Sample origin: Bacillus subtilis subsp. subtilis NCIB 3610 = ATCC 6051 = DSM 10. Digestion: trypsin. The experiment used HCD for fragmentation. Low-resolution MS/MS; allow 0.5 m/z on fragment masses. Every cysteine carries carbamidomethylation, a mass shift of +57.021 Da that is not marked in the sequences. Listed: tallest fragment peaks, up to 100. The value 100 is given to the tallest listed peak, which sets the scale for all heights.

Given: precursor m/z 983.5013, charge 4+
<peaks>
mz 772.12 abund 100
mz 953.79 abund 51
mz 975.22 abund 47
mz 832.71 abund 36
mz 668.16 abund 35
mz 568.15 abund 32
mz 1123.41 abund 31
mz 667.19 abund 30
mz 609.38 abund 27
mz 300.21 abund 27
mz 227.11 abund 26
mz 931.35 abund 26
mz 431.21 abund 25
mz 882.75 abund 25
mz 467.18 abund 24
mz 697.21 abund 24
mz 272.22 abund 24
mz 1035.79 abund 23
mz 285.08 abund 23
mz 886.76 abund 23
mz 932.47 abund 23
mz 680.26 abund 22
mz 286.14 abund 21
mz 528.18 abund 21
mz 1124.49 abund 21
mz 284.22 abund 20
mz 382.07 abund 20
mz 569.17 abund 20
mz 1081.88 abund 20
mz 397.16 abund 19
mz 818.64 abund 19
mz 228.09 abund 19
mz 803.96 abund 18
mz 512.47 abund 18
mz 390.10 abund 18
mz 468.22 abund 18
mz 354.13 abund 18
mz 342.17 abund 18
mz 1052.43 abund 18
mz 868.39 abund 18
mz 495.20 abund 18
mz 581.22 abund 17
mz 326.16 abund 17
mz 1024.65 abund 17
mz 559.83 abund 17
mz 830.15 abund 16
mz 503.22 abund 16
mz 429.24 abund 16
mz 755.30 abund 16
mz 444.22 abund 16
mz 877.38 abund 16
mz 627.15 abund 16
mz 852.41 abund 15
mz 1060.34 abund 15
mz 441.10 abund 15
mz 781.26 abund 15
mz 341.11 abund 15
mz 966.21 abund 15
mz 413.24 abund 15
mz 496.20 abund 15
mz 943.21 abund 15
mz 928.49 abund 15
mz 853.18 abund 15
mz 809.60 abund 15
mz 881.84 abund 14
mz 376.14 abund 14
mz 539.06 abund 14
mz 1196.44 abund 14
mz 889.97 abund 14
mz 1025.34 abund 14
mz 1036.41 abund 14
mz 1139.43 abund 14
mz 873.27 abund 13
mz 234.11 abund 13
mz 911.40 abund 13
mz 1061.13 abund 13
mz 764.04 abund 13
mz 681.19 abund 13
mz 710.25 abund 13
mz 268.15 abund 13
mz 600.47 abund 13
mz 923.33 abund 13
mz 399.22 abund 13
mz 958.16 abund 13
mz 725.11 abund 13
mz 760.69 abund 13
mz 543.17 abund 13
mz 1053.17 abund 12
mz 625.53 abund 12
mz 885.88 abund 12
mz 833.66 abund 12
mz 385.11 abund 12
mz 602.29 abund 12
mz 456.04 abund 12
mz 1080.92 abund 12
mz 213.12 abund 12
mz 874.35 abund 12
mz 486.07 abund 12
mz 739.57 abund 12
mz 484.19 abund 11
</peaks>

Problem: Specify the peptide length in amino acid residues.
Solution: It has 35 residues.

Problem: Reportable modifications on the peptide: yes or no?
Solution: No reportable modification.

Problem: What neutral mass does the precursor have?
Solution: From (m/z − 1.00728) × 4 we get 3929.976 Da.

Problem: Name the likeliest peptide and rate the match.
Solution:
* ILGEEGQGDKIHSLEGVVWIIDPIDGTMNFVHQQR (99%)

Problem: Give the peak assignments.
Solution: b2 at 227.11, b3 at 284.22, b4 at 413.24, y3 at 431.21, y4 at 568.15, y5 at 667.19, y13²⁺ at 772.12, b15²⁺ at 803.96, b16²⁺ at 832.71, b17²⁺ at 881.84, y7 at 928.49, b18²⁺ or y24³⁺ at 931.35, b19²⁺ at 1024.65, b20²⁺ at 1080.92, b11-NH3 at 1123.41, b11-NH3 iso1 at 1124.49

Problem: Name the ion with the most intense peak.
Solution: m/z 772.12 represents y13²⁺, namely the last 13 residues (PIDGTMNFVHQQR), charge 2+.

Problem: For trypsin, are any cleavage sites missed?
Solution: The missed-cleavage count is 1, with no cut after K10.